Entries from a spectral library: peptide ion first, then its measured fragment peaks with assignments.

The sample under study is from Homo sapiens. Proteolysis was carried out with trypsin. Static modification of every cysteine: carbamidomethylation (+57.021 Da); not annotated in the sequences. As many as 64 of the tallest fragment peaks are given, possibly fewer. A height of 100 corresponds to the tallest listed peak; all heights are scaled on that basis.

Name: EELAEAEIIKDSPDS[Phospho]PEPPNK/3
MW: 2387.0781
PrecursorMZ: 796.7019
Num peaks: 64
272.12 12 internal AEA
310.10 13
354.16 26 b3-H2O
425.20 42 b4-H2O
443.21 25 b4
455.26 15 y4
525.26 18
530.72 21 y9^2+
530.75 13
554.24 12 b5-H2O
572.26 29 b5
589.32 17
625.28 32 b6-H2O
640.32 17
641.83 15
643.29 13 b6
649.30 16
663.41 16
686.80 15 y12-H2O^2+
690.97 13
695.80 39 y12^2+
704.23 13
711.00 22
713.46 14
727.38 13
735.33 18
747.87 13
751.22 12
752.36 14
752.84 23
752.88 22
753.35 20
753.43 14
758.03 12
773.77 21
785.31 16
785.86 15
790.66 16
791.03 15 precursor-NH3^3+
791.71 32
808.88 31 y14^2+
848.36 16 y7
864.40 14 y15-H2O^2+
868.41 12
873.40 51 y15^2+
873.44 14
873.92 17
908.92 100 y16^2+
910.94 12
963.39 27 y8
964.43 14 y17-H2O^2+
964.95 16 y17-NH3^2+
965.47 13
965.94 18
973.45 99 y17^2+
1000.95 12
1002.36 15
1008.96 73 y18^2+
1009.49 15
1025.51 13
1061.44 34
1065.50 40 y19^2+
1065.99 17
1311.65 13 b12-NH3
Assignment confidence: confident